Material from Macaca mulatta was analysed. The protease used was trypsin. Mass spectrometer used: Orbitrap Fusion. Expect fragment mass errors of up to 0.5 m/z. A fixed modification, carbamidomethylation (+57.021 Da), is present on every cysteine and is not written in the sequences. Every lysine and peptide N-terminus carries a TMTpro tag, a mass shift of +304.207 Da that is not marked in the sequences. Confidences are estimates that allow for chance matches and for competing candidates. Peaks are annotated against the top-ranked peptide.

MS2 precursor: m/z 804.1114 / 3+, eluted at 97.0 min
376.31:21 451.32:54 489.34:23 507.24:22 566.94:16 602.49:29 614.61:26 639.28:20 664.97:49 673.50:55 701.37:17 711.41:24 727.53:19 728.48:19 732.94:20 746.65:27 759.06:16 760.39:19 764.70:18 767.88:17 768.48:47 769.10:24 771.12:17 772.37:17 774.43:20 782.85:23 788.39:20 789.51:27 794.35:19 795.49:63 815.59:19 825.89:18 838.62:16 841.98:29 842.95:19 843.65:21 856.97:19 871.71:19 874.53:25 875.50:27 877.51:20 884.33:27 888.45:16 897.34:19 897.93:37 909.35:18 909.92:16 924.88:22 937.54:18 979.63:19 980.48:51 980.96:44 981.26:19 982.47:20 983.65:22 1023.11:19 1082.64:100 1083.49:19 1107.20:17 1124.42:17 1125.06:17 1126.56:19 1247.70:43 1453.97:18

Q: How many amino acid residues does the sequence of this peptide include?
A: A total of 16 residues.

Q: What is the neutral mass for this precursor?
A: First m/z − 1.00728, then × 3: 2409.312 Da.

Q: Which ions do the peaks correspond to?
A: [(1082.64, "b7"), (451.32, "y1"), (980.48, "b15(2+)"), (664.97, "y9(2+)"), (768.48, "b12(2+)"), (841.98, "b13(2+)"), (875.50, "y4"), (711.41, "y3-NH3"), (983.65, "b6"), (376.31, "a1"), (732.94, "b11(2+)"), (728.48, "y3"), (815.59, "y12(2+)"), (1083.49, "b7 isotope"), (566.94, "y7(2+)")]

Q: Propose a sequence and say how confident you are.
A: VYLTSDVPVEGAFNYK, very high

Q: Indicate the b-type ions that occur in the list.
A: b6, b7, b11, b12, b13 and b15.

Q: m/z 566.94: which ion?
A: m/z 566.94 is labelled y7(2+), which refers to the last 7 residues (EGAFNYK), charge 2+.

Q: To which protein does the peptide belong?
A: Prolactin-inducible protein homolog (PIP, A0A5F7ZLR3), residues 70 to 85; the same sequence is also encoded elsewhere (other genes: 1).